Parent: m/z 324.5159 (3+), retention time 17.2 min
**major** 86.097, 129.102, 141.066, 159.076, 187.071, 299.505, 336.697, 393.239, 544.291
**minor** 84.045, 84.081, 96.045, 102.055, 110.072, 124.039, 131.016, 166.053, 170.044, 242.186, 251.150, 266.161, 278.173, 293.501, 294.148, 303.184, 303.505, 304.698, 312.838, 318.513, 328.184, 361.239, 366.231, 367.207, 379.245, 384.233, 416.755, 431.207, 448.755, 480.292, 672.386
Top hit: GEIKIHKM[+15.9949]
Conf.: 99%
Mods: oxidation on M8
Formula: C42H74N12O12S
Mass error: -1.1 ppm
Explained intensity: 63%
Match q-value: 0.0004
Source protein: LIM domain and actin-binding protein 1 (LIMA1, Q9UHB6)
Protein positions: 296-303
Neutral mass: 970.526 Da
Order not fixed by the main ion series: G1-E2
Explained peaks:
84.05 → Imm-E-H2O
84.08 → Imm-K-NH3
86.10 → Imm-L/I
102.06 → Imm-E
110.07 → Imm-H
159.08 → a2
166.05 → y1
187.07 → b2
242.19 → IK internal
251.15 → IH internal
266.16 → HK internal
294.15 → y2
303.18 → p-CH4SO 3+
304.70 → y5-CH4SO 2+
318.51 → p-H2O 3+
328.18 → y5-NH3 2+
336.70 → y5 2+
361.24 → y6-CH4SO 2+
367.21 → y3-CH4SO
379.25 → KIH internal
393.24 → y6 2+
431.21 → y3
448.76 → y7-H2O 2+
480.29 → y4-CH4SO
544.29 → y4
672.39 → y5

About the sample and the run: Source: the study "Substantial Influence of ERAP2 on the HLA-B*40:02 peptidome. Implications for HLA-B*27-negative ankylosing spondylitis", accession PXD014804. The biological material was derived from Homo sapiens. Sample conditions: strain: HMy2.C1R transfected with HLA-B*40:02; material: B lymphoblastoid cells; extract: HLA class I-bound peptides (W6/32 immunoaffinity, acid elution). The analysis was done without digesting the sample with a protease. Mass spectrometer Q Exactive, fragmentation HCD.